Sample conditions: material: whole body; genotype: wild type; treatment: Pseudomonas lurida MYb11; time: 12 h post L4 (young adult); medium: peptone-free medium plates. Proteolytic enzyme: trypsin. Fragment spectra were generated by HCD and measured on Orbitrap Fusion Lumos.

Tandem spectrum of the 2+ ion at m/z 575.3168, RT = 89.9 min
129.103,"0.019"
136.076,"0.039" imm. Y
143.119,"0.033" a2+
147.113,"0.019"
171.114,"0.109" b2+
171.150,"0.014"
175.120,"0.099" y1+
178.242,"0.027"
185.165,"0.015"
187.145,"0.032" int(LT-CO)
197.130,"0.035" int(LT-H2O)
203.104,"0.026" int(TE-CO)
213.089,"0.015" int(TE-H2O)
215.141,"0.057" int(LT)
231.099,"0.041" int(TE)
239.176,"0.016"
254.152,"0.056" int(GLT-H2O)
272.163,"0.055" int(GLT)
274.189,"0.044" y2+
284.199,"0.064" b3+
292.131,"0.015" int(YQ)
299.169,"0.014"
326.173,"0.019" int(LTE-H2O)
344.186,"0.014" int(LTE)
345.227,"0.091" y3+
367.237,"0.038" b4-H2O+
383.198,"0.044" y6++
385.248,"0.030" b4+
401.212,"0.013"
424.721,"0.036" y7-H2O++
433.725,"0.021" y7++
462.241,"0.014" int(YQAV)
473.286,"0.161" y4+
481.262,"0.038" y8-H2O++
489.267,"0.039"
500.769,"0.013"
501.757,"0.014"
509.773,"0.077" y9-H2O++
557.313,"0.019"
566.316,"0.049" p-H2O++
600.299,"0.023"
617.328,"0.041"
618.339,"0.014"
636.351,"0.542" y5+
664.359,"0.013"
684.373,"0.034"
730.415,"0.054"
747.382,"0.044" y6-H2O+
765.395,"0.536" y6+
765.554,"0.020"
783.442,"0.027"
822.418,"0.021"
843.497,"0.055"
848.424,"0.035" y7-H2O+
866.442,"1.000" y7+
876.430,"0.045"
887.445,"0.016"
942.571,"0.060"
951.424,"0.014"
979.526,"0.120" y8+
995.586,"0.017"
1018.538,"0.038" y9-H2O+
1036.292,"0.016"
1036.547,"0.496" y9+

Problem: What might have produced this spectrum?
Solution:
1. LGLTEYQAVR (confidence 0.99)

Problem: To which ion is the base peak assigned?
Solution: The identity of the m/z 866.442 peak is y7+: the last 7 residues (TEYQAVR), charge 1+.

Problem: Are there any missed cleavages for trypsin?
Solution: No.

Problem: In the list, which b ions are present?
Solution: b2, b3 and b4.